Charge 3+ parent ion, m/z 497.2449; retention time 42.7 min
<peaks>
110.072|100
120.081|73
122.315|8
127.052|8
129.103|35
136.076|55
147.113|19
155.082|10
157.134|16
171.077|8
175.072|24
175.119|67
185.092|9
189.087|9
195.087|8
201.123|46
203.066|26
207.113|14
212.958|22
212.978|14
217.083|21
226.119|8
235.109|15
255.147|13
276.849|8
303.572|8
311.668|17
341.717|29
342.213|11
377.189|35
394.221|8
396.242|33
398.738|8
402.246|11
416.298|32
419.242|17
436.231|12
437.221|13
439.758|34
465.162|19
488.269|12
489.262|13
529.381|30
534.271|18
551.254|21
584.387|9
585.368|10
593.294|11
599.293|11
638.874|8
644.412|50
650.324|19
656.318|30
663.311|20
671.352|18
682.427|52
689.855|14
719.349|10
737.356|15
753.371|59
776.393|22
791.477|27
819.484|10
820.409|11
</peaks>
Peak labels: 175.119 is y1, 436.231 is y3, 599.293 is y4, 656.318 is y5, 753.371 is y6, 377.189 is y6²⁺, 437.221 is b4, 551.254 is b5, 650.324 is b6, 737.356 is b7, 719.349 is b7-H2O, 201.123 is a2, 110.072 is imm. H, 120.081 is imm. F, 136.076 is imm. Y
Call: DLAHNVSPGYNFR
Conf.: 0.99
Monoisotopic mass: 1488.7110 Da
Explained intensity: 40%
Bonds covered: 8 of 12
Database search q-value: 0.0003
Organism: Bos taurus
Neutral mass: 1488.713 Da
Probable co-eluting peptide: TDIEDFPR (2+, m/z 496.74): 217.083 is b2, 419.242 is y3, 534.271 is y4, 663.311 is y5, 776.393 is y6

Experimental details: In terms of species, the sample is from Bos taurus. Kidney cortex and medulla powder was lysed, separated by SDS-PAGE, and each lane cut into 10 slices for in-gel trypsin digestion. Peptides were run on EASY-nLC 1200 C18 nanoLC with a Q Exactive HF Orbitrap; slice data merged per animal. Conditions of this sample: strain: German Holstein; material: kidney cortex and medulla; medium: total mixed ration, 15% crude protein. Protein digestion was performed with trypsin. Spectra from Q Exactive HF.